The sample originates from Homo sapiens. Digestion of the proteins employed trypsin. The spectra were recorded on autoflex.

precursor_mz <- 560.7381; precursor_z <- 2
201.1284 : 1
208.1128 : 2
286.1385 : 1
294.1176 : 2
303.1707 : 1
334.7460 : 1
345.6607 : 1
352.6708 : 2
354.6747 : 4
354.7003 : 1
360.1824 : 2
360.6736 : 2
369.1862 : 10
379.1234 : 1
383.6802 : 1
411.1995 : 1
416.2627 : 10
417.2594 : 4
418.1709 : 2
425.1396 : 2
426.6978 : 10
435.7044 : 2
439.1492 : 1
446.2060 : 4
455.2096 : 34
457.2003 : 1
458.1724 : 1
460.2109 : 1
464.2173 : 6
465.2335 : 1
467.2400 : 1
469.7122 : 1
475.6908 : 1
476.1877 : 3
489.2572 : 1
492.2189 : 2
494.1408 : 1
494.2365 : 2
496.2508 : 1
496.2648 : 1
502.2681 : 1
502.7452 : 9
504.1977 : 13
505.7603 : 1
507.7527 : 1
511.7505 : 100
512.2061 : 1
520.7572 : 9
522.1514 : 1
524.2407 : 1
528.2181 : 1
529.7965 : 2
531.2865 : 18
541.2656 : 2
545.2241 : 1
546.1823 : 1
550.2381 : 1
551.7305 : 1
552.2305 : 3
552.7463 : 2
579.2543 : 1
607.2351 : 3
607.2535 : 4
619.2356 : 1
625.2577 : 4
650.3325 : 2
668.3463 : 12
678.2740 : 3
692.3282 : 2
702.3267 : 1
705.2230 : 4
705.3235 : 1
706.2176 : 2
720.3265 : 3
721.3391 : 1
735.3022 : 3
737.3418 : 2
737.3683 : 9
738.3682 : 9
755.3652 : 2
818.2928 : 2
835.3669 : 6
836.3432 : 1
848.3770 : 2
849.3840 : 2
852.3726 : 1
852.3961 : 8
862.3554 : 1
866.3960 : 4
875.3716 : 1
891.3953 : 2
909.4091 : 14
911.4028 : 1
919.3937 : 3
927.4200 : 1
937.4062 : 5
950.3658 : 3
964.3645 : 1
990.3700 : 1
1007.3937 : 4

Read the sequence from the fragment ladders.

The precursor is at m/z 560.7381, its charge is 2+, and its neutral mass is 1119.462 Da.

With water plus a proton (19.018) as the starting point, the y ladder from the C-terminus reads:
y 416.2627: +397.2449 = residues left unassigned
y 531.2865: +115.0238 = D
y 668.3463: +137.0598 = H
y 950.3658: +282.0195 = residues left unassigned
y 1007.3937: +57.0279 = G
Gap from the last y ion to MH+: 113.08 = L/I

The b ladder begins at 1.007 (a proton) and is read from the N-terminus:
b 286.1385: +285.1312 = a gap that fits E + R, or V + W (order open)
b 705.2230: +419.0845 = residues left unassigned
b 818.2928: +113.0698 = L/I
How far from the last b ion to MH+ minus water? 284.17 = a gap that fits Q + R (order open)

From b 286.1385, y 950.3658 and the neutral mass: 115.03 = D
From b 286.1385, y 668.3463 and the neutral mass: 166.99 = S(+79.97)

Combined: LGDS(+79.97)HDL[gap 284.17]. These steps give only the mass of each gap. Any L could be I.

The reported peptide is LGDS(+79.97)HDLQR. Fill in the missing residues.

The gap of 284.17 is QR, calculated 284.160.
Its calculated mass is 1119.471 Da, and the precursor gives 1119.462.

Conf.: high, 99%
Annotated peaks:
286.1385: b3
360.6736: b7-98^2
369.1862: y6-98^2
416.2627: y3
418.1709: y6^2
426.6978: y7-98^2
455.2096: y8-98^2
475.6908: y7^2
492.2189: b5-98
494.2365: internal HDLQ
504.1977: y8^2
511.7505: precursor-98^2
531.2865: y4
551.7305: precursor-18^2
552.2305: precursor-17^2
607.2535: b6-98
650.3325: y5-18
668.3463: y5
705.2230: b6
720.3265: b7-98
737.3683: y6-98
818.2928: b7
848.3770: b8-98
852.3961: y7-98
909.4091: y8-98
950.3658: y7
990.3700: y8-17
1007.3937: y8